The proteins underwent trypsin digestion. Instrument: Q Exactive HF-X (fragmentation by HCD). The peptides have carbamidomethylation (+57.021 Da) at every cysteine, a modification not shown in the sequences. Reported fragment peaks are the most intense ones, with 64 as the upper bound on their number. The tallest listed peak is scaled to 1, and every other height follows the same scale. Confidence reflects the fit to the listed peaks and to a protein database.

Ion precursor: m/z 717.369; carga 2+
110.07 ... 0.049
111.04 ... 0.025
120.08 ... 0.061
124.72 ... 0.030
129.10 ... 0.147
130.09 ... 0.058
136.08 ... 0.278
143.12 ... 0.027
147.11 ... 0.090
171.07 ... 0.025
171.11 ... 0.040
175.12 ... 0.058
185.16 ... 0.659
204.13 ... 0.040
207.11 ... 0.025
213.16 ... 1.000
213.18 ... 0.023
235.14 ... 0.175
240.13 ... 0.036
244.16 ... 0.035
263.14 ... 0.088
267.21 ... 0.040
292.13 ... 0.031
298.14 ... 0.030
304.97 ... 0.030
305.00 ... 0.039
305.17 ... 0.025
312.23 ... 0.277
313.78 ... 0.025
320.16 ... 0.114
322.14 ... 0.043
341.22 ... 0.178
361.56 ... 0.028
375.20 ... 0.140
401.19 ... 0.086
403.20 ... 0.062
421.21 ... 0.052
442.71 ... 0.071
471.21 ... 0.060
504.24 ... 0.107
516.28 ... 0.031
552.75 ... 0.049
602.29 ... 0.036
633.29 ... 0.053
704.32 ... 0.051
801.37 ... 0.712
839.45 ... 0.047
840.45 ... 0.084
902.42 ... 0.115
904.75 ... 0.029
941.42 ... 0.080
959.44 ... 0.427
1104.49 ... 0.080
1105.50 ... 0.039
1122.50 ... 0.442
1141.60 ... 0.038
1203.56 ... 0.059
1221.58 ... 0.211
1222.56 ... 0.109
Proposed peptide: VIVYGTPAEEGGGGK
Conf.: 0.99
Formula: C63H100N16O22
Matched intensity: 82%
Residues the ladder does not order: V1-I2
Interpreted peaks: 213.16 b2; 801.37 y9; 185.16 a2; 1122.50 y12; 959.44 y11; 136.08 imm. Y; 312.23 b3; 1221.58 y13; 235.14 internal VY-CO; 129.10 y1-H2O; 375.20 y5; 902.42 y10; 320.16 internal VYG; 504.24 y6; 147.11 y1; 263.14 internal VY; 401.19 y9^2; 941.42 y11-H2O; 1104.49 y12-H2O; 442.71 y10-H2O^2; 471.21 y11-H2O^2; 1203.56 y13-H2O; 130.09 y1-NH3; 633.29 y7; 421.21 internal VYGT; 704.32 y8; 552.75 y12-H2O^2; 322.14 internal YGT; 204.13 y2; 602.29 y13-H2O^2; 298.14 internal PAE